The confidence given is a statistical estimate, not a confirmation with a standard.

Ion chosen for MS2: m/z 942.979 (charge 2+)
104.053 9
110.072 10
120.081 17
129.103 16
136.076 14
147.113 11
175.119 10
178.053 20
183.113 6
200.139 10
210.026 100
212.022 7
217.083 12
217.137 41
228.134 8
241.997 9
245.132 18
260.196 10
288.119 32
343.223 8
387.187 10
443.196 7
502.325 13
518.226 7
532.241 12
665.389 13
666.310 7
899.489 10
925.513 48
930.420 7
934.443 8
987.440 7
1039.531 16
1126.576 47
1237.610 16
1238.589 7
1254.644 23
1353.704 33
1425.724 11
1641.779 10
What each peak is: {"104.053": "immonium M", "129.103": "y1-18", "136.076": "immonium Y", "147.113": "y1", "200.139": "VQ-28 internal", "217.083": "SE internal", "217.137": "a2", "228.134": "VQ internal", "245.132": "b2", "260.196": "y2", "288.119": "SEA internal", "387.187": "SEAV internal", "443.196": "b4-18", "502.325": "y4", "532.241": "b5", "665.389": "y5", "666.310": "PYYLE internal", "925.513": "y7", "1039.531": "y8", "1126.576": "y9", "1237.610": "y10-17", "1254.644": "y10", "1353.704": "y11"}
Shortlist:
* MISEAVQSNPYYLELK [99%]
PTMs: none; Matched intensity: 63%; Source protein: Prohibitin (ACA1_209830, L8GYH4); Species: Acanthamoeba castellanii; Precursor neutral mass: 1883.943 Da; Order not fixed by the main ion series: M1-I2, S3-A5, P10-Y11, L13-E14

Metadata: Origin (species): Acanthamoeba castellanii str. Neff. Recorded for this sample: strain: Neff; material: purified mature cyst walls. Enzyme: trypsin.